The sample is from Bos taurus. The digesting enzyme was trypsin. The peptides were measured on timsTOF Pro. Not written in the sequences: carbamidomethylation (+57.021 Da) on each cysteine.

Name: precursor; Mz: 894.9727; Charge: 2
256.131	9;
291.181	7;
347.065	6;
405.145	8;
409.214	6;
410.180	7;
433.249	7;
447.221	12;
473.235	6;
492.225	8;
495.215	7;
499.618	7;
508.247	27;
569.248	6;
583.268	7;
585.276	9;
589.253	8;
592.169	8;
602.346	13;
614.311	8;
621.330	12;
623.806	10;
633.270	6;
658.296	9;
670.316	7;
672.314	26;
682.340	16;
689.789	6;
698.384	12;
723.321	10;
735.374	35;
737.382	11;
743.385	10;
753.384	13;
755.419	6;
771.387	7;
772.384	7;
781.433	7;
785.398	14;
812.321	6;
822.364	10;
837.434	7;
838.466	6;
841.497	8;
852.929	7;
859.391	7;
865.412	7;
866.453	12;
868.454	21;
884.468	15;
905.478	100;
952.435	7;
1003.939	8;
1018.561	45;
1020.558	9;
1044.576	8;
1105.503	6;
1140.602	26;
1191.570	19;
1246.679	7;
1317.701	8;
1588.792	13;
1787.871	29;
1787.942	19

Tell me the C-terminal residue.
Arginine, R.

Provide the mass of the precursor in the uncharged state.
Mass (neutral) 1787.931 Da, computed as (m/z − 1.00728) × 2.

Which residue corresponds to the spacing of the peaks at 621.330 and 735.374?
That is a gap of 114.044, so it matches asparagine (N) (residue mass 114.043).

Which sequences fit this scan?
1. ASVDVADLIGLNLVM[+15.9949]SR (secure)

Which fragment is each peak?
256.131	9 unknown;
291.181	7 unknown;
347.065	6 unknown;
405.145	8 unknown;
409.214	6 unknown;
410.180	7 unknown;
433.249	7 unknown;
447.221	12 internal LVM[+15.9949]S;
473.235	6 unknown;
492.225	8 unknown;
495.215	7 unknown;
499.618	7 unknown;
508.247	27 y4;
569.248	6 unknown;
583.268	7 unknown;
585.276	9 unknown;
589.253	8 unknown;
592.169	8 unknown;
602.346	13 unknown;
614.311	8 unknown;
621.330	12 y5;
623.806	10 unknown;
633.270	6 unknown;
658.296	9 b7;
670.316	7 unknown;
672.314	26 unknown;
682.340	16 unknown;
689.789	6 unknown;
698.384	12 unknown;
723.321	10 unknown;
735.374	35 y6;
737.382	11 unknown;
743.385	10 a8;
753.384	13 b8-18;
755.419	6 unknown;
771.387	7 b8;
772.384	7 unknown;
781.433	7 unknown;
785.398	14 unknown;
812.321	6 unknown;
822.364	10 unknown;
837.434	7 unknown;
838.466	6 unknown;
841.497	8 unknown;
852.929	7 unknown;
859.391	7 unknown;
865.412	7 unknown;
866.453	12 b9-18;
868.454	21 unknown;
884.468	15 b9;
905.478	100 y8;
952.435	7 unknown;
1003.939	8 unknown;
1018.561	45 y9;
1020.558	9 unknown;
1044.576	8 unknown;
1105.503	6 unknown;
1140.602	26 unknown;
1191.570	19 unknown;
1246.679	7 y11;
1317.701	8 y12;
1588.792	13 unknown;
1787.871	29 unknown;
1787.942	19 unknown

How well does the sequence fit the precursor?
The calculated m/z is 894.9798, so the error is -8.0 ppm.